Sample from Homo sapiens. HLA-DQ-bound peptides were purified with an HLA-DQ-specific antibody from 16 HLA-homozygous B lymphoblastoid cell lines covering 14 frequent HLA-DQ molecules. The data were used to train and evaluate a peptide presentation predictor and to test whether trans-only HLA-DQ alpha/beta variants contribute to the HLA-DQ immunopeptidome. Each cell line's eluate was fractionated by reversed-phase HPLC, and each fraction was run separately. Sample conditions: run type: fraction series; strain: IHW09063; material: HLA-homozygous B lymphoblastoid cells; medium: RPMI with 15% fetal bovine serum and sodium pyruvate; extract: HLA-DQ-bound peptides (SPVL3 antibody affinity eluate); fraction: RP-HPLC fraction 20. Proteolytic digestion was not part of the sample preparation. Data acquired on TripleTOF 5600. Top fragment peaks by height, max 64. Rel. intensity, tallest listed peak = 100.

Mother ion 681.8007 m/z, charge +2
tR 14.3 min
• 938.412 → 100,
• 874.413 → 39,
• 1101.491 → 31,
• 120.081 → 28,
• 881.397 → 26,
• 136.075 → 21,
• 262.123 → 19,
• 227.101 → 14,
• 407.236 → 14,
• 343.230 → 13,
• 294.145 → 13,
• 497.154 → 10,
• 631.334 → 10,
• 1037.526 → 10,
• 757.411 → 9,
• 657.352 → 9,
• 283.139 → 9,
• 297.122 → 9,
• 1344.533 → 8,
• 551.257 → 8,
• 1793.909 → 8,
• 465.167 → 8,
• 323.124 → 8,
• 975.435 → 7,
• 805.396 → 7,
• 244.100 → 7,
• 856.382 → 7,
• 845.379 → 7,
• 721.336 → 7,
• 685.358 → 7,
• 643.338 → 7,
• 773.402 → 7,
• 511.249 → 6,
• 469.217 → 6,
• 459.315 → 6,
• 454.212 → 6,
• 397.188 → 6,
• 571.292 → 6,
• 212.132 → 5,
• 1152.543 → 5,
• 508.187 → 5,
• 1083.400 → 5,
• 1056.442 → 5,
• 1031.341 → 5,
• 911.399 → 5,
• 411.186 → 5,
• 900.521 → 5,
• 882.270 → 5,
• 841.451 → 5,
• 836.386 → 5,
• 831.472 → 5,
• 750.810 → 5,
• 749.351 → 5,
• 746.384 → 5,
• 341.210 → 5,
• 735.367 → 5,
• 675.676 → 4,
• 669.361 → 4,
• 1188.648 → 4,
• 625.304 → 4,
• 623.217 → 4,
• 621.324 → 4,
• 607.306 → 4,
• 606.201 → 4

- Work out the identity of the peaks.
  [(294.145, "y2 +M[+15.9949]K"), (407.236, "y3 +L"), (607.306, "y5 +EA"), (721.336, "y6 +N"), (881.397, "y8 +GC"), (938.412, "y9 +G"), (1101.491, "y10 +Y"), (551.257, "y10²⁺"), (262.123, "b3 +GGF"), (874.413, "y9-CH4SO"), (244.100, "b3-H2O"), (120.081, "F immonium"), (136.075, "Y immonium")]

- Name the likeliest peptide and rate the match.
  GGFYGGCNEALM[+15.9949]K
P(correct): 99%
Other candidates: none close